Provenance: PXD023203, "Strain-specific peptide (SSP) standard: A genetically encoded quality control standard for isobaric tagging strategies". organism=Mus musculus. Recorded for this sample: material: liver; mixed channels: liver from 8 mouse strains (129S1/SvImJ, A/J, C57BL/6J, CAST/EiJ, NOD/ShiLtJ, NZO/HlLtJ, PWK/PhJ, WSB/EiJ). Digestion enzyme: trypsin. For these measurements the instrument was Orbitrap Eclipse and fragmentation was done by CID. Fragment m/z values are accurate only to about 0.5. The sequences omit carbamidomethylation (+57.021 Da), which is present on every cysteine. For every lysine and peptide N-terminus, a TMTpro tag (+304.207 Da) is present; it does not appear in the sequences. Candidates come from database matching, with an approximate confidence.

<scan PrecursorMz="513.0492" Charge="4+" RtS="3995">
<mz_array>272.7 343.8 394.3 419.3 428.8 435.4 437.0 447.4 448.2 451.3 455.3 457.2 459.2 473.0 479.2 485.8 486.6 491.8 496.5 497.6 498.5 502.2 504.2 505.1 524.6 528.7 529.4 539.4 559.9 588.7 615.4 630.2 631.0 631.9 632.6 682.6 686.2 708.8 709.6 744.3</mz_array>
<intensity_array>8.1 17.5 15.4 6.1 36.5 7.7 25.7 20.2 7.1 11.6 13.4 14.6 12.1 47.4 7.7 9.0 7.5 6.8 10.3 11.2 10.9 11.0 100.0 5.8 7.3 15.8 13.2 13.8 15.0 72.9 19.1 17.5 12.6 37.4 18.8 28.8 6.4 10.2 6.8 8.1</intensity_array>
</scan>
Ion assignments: 451.3 is y_1, 437.0 is y_6²⁺, 559.9 is y_8²⁺, 588.7 is y_9²⁺, 631.9 is y_10²⁺, 682.6 is y_11²⁺, 479.2 is y_12³⁺, 447.4 is b_2, 615.4 is b_4, 419.3 is a_2, 448.2 is b_2 13C
Proposed peptide: AAPAATSGFVGAVGHK, 0.99
Modified residues: only the fixed ones; Molecular formula: C80[13C]14H151N21[15N]4O25; Precursor error: +0.6 ppm; Bonds covered: 8 of 15; Protein: Peroxisomal multifunctional enzyme type 2 (Hsd17b4, P51660); Residues: 315-330; Taxon: Mus musculus; Observed mass: 2048.168 Da; Residues whose order the peaks leave open: A1-A2, P3-A4, F9-V10, G11-H15